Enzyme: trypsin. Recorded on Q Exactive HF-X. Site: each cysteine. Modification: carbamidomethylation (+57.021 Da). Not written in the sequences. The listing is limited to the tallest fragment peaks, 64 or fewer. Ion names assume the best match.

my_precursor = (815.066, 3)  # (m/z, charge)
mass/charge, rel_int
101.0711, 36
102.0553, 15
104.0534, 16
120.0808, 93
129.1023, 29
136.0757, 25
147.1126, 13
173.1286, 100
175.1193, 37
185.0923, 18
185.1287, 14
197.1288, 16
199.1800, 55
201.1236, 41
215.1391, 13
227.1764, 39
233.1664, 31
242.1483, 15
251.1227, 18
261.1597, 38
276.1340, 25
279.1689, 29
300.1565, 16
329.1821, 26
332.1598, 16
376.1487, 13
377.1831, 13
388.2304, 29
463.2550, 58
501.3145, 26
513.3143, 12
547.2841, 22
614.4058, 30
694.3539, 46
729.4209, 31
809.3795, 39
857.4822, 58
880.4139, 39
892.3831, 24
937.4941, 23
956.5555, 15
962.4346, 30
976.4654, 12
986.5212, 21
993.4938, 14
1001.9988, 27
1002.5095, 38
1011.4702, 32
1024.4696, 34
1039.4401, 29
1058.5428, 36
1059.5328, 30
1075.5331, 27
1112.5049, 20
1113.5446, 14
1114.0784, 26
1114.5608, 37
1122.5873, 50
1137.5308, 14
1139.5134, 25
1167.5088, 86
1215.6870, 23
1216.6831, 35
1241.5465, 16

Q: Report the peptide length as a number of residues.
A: Residue count: 21.

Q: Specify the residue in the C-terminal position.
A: Arginine, i.e. R.

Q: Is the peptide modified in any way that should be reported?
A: Modifications to report: none.

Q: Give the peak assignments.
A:
101.07: imm(Q)
102.06: imm(E)
104.05: imm(M)
120.08: imm(F)
175.12: y1
199.18: a2
227.18: b2
377.18: y3
547.28: y5
694.35: y6
809.38: y7
880.41: y8
1112.50: y10
1241.55: y11

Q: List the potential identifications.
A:
  ILFSNKEELQETMADFGISDR - almost certain

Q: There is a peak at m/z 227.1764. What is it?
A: m/z: 227.1764 | Ion: b2 | Description: the first 2 residues (IL), charge 1+

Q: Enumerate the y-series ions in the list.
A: y1, y3, y5, y6, y7, y8, y10 and y11.